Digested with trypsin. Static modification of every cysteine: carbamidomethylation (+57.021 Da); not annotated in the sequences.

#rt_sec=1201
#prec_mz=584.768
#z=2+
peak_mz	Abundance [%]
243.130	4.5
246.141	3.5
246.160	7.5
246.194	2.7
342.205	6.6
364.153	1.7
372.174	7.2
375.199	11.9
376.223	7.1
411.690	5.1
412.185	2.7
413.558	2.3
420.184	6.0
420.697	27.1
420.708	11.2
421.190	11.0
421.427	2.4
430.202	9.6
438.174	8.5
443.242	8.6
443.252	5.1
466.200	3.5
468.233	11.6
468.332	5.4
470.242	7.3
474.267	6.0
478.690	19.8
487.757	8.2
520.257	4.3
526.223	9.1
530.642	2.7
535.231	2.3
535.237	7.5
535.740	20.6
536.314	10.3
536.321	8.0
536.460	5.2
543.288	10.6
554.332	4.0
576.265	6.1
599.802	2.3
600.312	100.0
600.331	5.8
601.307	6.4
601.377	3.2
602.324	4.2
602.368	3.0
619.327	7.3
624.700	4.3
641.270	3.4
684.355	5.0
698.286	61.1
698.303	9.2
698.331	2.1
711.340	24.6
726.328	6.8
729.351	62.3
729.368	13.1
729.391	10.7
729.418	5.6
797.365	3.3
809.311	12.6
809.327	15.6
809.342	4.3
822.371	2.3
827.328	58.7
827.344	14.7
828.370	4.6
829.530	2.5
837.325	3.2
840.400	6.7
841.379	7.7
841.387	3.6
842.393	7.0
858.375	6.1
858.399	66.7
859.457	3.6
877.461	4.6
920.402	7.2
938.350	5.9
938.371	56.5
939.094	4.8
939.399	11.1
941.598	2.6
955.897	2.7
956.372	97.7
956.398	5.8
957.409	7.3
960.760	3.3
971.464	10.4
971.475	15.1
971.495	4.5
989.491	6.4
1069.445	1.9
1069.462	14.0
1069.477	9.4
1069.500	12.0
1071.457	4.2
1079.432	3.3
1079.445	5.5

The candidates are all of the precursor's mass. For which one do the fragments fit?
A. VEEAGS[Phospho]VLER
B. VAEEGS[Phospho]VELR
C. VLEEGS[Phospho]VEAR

C

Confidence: 99%
Peak assignments:
mz,ion
246.160,y2
342.205,b3
372.174,LEE internal
375.199,y3
474.267,y4
478.690,y8^2
526.223,y9-18^2
535.231,y9^2
543.288,y5-98
600.312,y6-98
641.270,y5
698.286,y6
729.351,y7-98
809.327,y7-18
827.328,y7
858.399,y8-98
938.371,y8-18
956.372,y8
971.475,y9-98
1069.462,y9